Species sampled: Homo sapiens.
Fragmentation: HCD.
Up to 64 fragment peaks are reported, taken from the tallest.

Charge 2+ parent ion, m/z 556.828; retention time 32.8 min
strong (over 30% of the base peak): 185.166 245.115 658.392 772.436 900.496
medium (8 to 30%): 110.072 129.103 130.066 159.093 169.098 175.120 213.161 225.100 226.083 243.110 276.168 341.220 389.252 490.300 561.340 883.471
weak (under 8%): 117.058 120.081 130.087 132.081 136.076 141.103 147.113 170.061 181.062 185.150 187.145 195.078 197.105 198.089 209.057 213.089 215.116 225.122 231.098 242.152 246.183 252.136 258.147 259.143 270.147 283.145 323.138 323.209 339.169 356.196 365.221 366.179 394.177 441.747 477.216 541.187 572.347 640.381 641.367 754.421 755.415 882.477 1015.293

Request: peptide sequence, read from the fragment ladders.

Precursor: m/z 556.828; charge: 2+; neutral mass: 1111.641 Da.

y-ion ladder, read starting at the C-terminus, from H2O plus a proton (19.018):
y1 175.120: +156.102 = R
y2 276.168: +101.048 = T
y3 389.252: +113.084 = L/I
y4 490.300: +101.048 = T
y5 561.340: +71.040 = A
y6 658.392: +97.052 = P
y7 772.436: +114.044 = N
y8 900.496: +128.060 = Q
Taking the last y ion from MH+ leaves 212.15 = possibly L/I + V

The b series is read from the N-terminus and starts from a proton (1.007):
b2 213.161: +212.154 = possibly L/I + V
b3 341.220: +128.059 = Q

Putting the steps together: [212.154 Da]QNPATLTR. This is not a full sequence. Mass does not tell L from I, so L stands for either.

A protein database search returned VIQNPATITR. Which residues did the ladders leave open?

The gap of 212.154 is VI, calculated 212.152.
The whole peptide comes to 1111.635 Da, against 1111.641 measured.

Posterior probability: 0.99
Interpreted peaks:
ion	m/z
y1	175.120
y2	276.168
y3	389.252
y4	490.300
y5	561.340
y6	658.392
y7	772.436
y8	900.496
b2	213.161
b3	341.220
y2-NH3	259.143
y6-H2O	640.381
y6-NH3	641.367
y7-H2O	754.421
y7-NH3	755.415
y8-H2O	882.477
y8-NH3	883.471
y8-H2O++	441.747
b3-H2O	323.209
a2	185.166
internal PA-CO	141.103
internal PA	169.098
internal QN-CO	215.116
internal IQ	242.152
internal QN	243.110
internal PAT-H2O	252.136
internal PAT	270.147
internal IQN	356.196